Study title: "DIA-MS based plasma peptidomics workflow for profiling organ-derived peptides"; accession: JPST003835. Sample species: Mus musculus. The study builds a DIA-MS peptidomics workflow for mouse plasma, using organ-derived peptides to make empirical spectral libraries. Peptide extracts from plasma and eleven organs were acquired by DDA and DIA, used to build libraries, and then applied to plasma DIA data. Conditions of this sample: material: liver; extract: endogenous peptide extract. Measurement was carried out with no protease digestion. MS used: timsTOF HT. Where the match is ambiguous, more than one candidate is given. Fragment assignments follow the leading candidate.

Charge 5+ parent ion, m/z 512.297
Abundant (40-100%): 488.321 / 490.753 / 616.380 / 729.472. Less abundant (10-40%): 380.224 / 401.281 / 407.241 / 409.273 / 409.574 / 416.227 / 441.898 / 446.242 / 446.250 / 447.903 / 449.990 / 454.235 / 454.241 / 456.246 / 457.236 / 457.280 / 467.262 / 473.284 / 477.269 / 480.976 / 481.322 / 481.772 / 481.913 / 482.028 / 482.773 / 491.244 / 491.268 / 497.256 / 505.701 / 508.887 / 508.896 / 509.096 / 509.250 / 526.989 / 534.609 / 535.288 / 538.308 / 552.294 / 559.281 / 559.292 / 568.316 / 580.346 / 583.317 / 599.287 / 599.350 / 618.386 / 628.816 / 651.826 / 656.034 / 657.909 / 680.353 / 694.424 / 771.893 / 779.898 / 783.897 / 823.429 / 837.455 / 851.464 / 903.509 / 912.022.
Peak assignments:
y3	401.281
y4	488.321
y5	616.380
y6	729.472
y12^3	480.976
b7^2	490.753
b8^2	559.281
b10^2	680.353
b12^3	534.609
y5-17	599.350
b3-17	409.273
precursor-17^5	508.887
int. NEIV	456.246
int. KIQS	457.280
int. HKNE	509.250
Candidate peptides:
* RLRYFEDHKNEIVKIQSLLR: fairly high, 90%
PTMs: none; Monoisotopic mass: 2556.4289 Da; Matched intensity: 40%; Species: Mus musculus; Observed mass: 2556.449 Da